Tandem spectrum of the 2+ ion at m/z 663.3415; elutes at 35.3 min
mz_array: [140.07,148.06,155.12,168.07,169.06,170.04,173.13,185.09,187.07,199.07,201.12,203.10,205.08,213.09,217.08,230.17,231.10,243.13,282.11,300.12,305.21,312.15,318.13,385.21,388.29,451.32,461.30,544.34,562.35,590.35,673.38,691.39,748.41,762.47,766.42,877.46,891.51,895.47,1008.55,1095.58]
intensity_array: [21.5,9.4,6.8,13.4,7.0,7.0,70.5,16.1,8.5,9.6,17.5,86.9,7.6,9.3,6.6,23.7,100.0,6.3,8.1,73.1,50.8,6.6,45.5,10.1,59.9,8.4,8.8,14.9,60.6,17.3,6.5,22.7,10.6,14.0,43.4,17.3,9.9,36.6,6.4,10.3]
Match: TESIEK(+304.21)EGE
Confidence: 98%
Other possibilities: none in contention
Monoisotopic mass: 1324.6683 Da; Precursor error: +0.1 ppm; Explained intensity: 77%; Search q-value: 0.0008; Protein's organism: Mus musculus; Precursor neutral mass: 1324.668 Da; Order not fixed by the main ion series: T1-E2, K6-E7
Identified fragments: y1 148.06; int SI-CO 173.13; y2-H2O 187.07; int ES-H2O 199.07; int SI 201.12; a2 203.10; y2 205.08; b2-H2O 213.09; int ES 217.08; b2 231.10; int IE 243.13; b3-H2O 300.12; cleaved tag 305.21; b3 318.13; int EK(+304.21)-H2O 544.34; int EK(+304.21) 562.35; int EK(+304.21)E-H2O 673.38; int EK(+304.21)E 691.39; y4-H2O 748.41; int SIEK(+304.21) 762.47; y4 766.42; y5-H2O 877.46; y5 895.47; y6 1008.55; y7 1095.58

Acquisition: The sample derives from Mus musculus. The sample: material: chondrocytes; extract: total protein (unenriched); fraction: 11. Protease: trypsin. Source instrument: Orbitrap Fusion Lumos.